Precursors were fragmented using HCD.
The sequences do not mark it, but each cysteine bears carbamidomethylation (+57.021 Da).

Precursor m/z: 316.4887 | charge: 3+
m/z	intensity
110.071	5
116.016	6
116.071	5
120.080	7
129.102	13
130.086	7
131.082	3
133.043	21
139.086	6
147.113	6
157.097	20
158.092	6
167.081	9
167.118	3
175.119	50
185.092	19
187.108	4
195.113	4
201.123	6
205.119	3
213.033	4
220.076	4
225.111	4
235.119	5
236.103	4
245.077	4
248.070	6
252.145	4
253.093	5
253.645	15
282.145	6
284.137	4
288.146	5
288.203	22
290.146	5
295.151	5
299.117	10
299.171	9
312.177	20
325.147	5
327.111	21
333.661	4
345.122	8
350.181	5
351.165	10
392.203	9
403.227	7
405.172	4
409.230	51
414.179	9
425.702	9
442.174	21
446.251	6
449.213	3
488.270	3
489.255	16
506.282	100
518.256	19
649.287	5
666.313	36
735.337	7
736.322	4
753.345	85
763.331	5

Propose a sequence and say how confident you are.
PPSCPPHR - near certain

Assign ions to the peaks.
[(110.071, "H immonium"), (133.043, "C(cam) immonium"), (157.097, "int PS-CO"), (158.092, "y1-NH3"), (167.081, "int PS-H2O"), (167.118, "a2"), (175.119, "y1"), (185.092, "int PS"), (195.113, "b2"), (205.119, "y3++"), (220.076, "int SC-CO"), (235.119, "int PH"), (248.070, "int SC"), (253.645, "y4++"), (282.145, "b3"), (284.137, "y7+++"), (295.151, "y2-NH3"), (312.177, "y2"), (325.147, "y5-NH3++"), (327.111, "int PSC-H2O"), (333.661, "y5++"), (345.122, "int PSC"), (392.203, "y3-NH3"), (409.230, "y3"), (414.179, "a4"), (425.702, "y7++"), (442.174, "b4"), (488.270, "y4-H2O"), (489.255, "y4-NH3"), (506.282, "y4"), (649.287, "y5-NH3"), (666.313, "y5"), (735.337, "y6-H2O"), (736.322, "y6-NH3"), (753.345, "y6")]